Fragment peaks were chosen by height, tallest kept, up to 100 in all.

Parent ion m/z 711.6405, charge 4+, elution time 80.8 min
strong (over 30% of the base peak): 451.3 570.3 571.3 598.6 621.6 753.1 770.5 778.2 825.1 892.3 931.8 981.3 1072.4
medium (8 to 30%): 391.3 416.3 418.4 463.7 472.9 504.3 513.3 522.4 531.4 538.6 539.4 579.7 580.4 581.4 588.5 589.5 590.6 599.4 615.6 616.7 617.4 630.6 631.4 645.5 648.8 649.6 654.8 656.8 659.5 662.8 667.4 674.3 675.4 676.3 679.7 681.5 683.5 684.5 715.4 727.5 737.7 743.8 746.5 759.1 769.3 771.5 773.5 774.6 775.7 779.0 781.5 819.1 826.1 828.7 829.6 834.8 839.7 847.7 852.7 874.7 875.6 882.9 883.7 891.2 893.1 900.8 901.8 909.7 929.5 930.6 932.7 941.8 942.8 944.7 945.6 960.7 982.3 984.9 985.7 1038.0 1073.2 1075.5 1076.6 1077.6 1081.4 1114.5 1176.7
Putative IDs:
* [iTRAQ8plex]-ILGADTSVDLEETGRVLSIGD[Dehydrated]GIAR	moderate, 80%
* [iTRAQ8plex]-ILGADTSVDLEETGRVLS[Dehydrated]IGDGIAR	very weak, 5%
Observed mass: 2842.533 Da
Ions assigned, assuming the first:
y4: 416.3
b1: 418.4
y5: 513.3
b2: 531.4
y6: 570.3
y6 isotope: 571.3
b3: 588.5
y12++: 598.6
b4: 659.5
y22+++: 753.1
y8: 770.5
y8 isotope: 771.5
b12++ or b5: 774.6
y15++: 778.2
b13++: 825.1
y16++: 834.8
y17++: 892.3
b15++: 931.8
y18++: 941.8
b16++: 981.3
b9: 1176.7

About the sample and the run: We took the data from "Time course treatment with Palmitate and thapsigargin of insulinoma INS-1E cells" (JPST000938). The sample derives from Rattus rattus. Sample conditions: material: INS-1E insulinoma cells; strain: INS-1E. The peptides result from digestion with trypsin. Which instrument and fragmentation? LTQ Orbitrap Velos and CID. MS2 resolution: low (0.5 m/z tolerance).